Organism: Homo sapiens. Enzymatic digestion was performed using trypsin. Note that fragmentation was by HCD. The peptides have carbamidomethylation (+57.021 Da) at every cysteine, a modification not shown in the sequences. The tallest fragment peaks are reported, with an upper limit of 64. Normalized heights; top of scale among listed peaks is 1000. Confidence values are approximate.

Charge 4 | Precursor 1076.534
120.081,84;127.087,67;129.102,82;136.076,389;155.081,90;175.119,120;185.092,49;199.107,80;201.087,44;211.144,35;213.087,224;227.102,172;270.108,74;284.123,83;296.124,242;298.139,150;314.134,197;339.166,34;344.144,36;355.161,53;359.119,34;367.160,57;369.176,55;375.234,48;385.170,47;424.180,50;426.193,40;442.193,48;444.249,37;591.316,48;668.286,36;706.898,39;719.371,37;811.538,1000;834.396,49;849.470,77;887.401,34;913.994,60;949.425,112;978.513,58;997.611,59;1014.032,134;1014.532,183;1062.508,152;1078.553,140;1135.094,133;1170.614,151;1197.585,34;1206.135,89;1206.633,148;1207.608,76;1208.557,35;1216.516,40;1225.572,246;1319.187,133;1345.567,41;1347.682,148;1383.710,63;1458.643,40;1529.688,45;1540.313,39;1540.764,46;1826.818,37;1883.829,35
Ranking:
- KSDLFQDDLYPDTAGPEAALEAEEWVSGRDADPILISLR | high
PTMs: none
Molecular formula: C190H292N48O66
Theoretical neutral mass: 4302.0968 Da
Explained intensity: 83%
Bonds covered: 22 of 38
Source protein: Coronin-1B (CORO1B, Q9BR76)
Species: Homo sapiens
Measured neutral mass: 4302.107 Da
Ion assignments:
  120.081 imm F
  127.087 int. GP-28
  136.076 imm Y
  155.081 int. GP
  175.119 y1
  185.092 int. PD-28
  199.107 b2-17
  201.087 int. EA
  211.144 int. PI
  213.087 int. PD
  227.102 int. PE
  284.123 int. GPE
  298.139 int. PEA
  314.134 b3-17
  344.144 int. DDL
  355.161 int. AGPE
  359.119 int. QDD
  369.176 int. PEAA
  375.234 y3
  385.170 int. PDTA
  442.193 int. PDTAG
  444.249 b4
  591.316 b5
  706.898 y13^2
  719.371 b6
  811.538 y7
  834.396 b7
  849.470 y15^2
  913.994 y16^2
  949.425 b8
  978.513 y17^2
  997.611 y9
  1014.032 y18^2
  1014.532 y18^2 iso1
  1062.508 b9
  1078.553 y19^2
  1135.094 y20^2
  1170.614 y21^2
  1197.585 a10
  1206.135 y22^2
  1206.633 y22^2 iso1
  1208.557 b10-17
  1225.572 b10
  1319.187 y24^2
  1347.682 y25^2